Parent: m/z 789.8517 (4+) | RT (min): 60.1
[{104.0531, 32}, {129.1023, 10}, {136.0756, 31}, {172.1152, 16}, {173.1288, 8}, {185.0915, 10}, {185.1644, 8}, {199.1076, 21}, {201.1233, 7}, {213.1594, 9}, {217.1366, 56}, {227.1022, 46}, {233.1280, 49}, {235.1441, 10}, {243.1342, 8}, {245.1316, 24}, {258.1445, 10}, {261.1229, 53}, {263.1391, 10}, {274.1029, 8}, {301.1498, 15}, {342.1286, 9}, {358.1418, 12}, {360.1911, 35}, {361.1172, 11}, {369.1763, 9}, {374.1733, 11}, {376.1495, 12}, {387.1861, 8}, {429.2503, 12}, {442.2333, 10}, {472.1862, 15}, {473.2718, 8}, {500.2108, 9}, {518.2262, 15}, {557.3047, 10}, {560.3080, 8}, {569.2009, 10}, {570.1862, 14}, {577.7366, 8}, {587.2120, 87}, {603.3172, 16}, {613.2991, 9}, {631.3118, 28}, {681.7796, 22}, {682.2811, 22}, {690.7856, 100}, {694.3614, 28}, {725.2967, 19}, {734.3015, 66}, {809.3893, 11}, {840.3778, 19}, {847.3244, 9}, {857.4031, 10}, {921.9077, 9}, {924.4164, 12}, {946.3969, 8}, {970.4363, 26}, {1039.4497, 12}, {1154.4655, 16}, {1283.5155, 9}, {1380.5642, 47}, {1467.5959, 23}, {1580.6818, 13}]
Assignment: MLESGLPEMNDPYVLSPEDDDDHQKD[-18.0106]GK (fairly confident)
Precursor error: +2.4 ppm | Share of listed intensity explained: 93% | Bond coverage: 19 of 27 | Protein: Zinc finger protein 384 (ZNF384, Q8TF68) | Location: 199-226 | Measured neutral mass: 3155.378 Da | Order taken from the database: M1-L2, S4-G5, P7-E8, M9-D11, Q24-K25, D26-K28
What each peak is:
301.1498: y3+
557.3047: y5+
694.3614: y6+
809.3893: y7+
924.4164: y8+
1039.4497: y9+
1154.4655: y10+
577.7366: y10++
1283.5155: y11+
1380.5642: y12+
690.7856: y12++
1467.5959: y13+
734.3015: y13++
1580.6818: y14+
840.3778: y15++
921.9077: y16++
970.4363: y17++
245.1316: b2+
374.1733: b3+
518.2262: b5+
631.3118: b6+
857.4031: b8+
129.1023: y1-H2O+
681.7796: y12-H2O++
725.2967: y13-H2O++
613.2991: b6-H2O+
217.1366: a2+
603.3172: a6+
173.1288: int LS-CO
185.0915: int SP
185.1644: int VL-CO
199.1076: int PE-CO
201.1233: int LS
213.1594: int VL
227.1022: int PE
233.1280: int PY-CO
235.1441: int YV-CO
243.1342: int LE
258.1445: int SGL
261.1229: int PY
263.1391: int YV
274.1029: int ESG
342.1286: int PED
358.1418: int PEM
360.1911: int PYV
361.1172: int MND
376.1495: int DPY
387.1861: int LESG
472.1862: int PEMN
473.2718: int PYVL
560.3080: int PYVLS
587.2120: int PEMND
104.0531: imm M
136.0756: imm Y
682.2811: y12-H2O++ 13C

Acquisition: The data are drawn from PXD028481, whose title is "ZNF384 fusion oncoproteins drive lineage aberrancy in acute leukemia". Sample from Homo sapiens. Sample details: extract: RIME chromatin immunoprecipitation. The peptides come from proteins digested with trypsin. The mass spectrometer used was Q Exactive, with HCD as the fragmentation method.